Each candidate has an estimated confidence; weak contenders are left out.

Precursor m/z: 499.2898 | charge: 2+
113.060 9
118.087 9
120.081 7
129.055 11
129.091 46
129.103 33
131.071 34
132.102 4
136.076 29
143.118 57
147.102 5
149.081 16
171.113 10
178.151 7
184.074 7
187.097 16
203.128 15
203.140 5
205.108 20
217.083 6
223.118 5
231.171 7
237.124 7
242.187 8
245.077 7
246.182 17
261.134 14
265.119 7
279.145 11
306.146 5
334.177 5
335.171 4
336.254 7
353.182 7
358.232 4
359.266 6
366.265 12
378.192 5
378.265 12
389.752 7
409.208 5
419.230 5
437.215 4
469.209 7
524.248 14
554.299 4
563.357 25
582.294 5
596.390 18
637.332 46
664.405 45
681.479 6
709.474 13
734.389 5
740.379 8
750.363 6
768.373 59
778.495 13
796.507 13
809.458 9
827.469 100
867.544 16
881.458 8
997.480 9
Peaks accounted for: y1 +V = 118.087; y2 +K = 246.182; y3 +I = 359.266; y5 +GF = 563.357; y6 +T = 664.405; y7 +Y = 827.469; b2 +GI = 171.113; b3 +Y = 334.177; y7-18 = 809.458; b7-18 = 734.389; a2 = 143.118; int(TGF) = 306.146; int(TGFI) = 419.230; int(YTGF) = 469.209; F immonium = 120.081; Y immonium = 136.076
Assignment: GIYTGFIKV, probability 0.99
Elemental formula: C49H76N10O12
Monoisotopic mass: 996.5644 Da
Bonds covered: 6 of 8
Source protein: Ras association domain-containing protein 3 (RASSF3, Q86WH2)
Protein positions: 77-85
Organism: Homo sapiens
Observed mass: 996.565 Da
Probably mixed in: SLHDAIMIV [z=2] - y2 = 231.171; b5 = 524.248; b6 = 637.332; b7 = 768.373; b8 = 881.458

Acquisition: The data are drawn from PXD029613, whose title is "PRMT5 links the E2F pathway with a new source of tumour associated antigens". Origin (species): Homo sapiens. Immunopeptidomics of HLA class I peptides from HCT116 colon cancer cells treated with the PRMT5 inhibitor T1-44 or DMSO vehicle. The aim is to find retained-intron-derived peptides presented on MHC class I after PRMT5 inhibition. HLA class I complexes immunoprecipitated with W6/32 antibody, eluted with acetic acid, peptides separated on ProSwift RP-1S into two pooled fractions (even/odd), label-free, Orbitrap Fusion Lumos. Sample conditions: strain: HCT116; material: colon cancer cells. Digestion enzyme: none used. Data acquired on Orbitrap Fusion Lumos.